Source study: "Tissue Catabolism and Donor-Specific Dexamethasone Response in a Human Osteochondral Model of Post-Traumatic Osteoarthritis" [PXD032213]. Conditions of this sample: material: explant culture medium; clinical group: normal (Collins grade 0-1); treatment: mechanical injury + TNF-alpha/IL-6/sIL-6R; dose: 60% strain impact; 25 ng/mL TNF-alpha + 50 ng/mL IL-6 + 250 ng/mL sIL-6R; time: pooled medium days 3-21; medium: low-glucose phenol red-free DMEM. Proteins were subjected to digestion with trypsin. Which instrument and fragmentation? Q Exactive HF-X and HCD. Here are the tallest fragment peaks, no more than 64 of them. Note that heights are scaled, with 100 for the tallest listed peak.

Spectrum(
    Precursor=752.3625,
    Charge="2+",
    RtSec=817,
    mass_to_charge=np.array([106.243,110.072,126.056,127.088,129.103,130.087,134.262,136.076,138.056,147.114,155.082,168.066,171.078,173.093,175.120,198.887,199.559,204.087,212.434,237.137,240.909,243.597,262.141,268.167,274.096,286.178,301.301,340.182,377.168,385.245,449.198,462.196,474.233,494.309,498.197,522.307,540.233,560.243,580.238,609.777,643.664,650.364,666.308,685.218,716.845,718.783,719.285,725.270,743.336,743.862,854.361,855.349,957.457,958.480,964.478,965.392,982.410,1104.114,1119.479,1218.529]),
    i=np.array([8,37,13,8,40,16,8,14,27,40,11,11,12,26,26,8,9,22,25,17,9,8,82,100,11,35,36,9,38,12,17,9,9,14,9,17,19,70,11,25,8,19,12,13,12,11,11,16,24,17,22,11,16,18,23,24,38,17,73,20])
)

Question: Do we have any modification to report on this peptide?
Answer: Negative.

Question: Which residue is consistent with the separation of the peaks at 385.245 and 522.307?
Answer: Gap: 137.062 | Match: histidine (H) | Residue mass: 137.059

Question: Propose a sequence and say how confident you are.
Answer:
1) ATIVHQDQAYDDK (very strong)

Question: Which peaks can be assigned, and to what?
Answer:
m/z 110.072: immonium H
m/z 129.103: y1-H2O+
m/z 130.087: y1-NH3+
m/z 136.076: immonium Y
m/z 147.114: y1+
m/z 155.082: b2-H2O+
m/z 173.093: b2+
m/z 237.137: VH internal
m/z 262.141: y2+
m/z 268.167: b3-H2O+
m/z 286.178: b3+
m/z 377.168: y3+
m/z 385.245: b4+
m/z 474.233: b9-NH3++
m/z 494.309: a5+
m/z 522.307: b5+
m/z 540.233: y4+
m/z 560.243: y9++
m/z 609.777: y10++
m/z 650.364: b6+
m/z 716.845: y12++
m/z 854.361: y7+
m/z 964.478: b9+
m/z 965.392: y8-NH3+
m/z 982.410: y8+
m/z 1119.479: y9+
m/z 1218.529: y10+

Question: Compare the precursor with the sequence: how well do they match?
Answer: m/z (calc) = 752.3573; error = +6.9 ppm.

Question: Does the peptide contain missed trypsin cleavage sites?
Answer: No, none.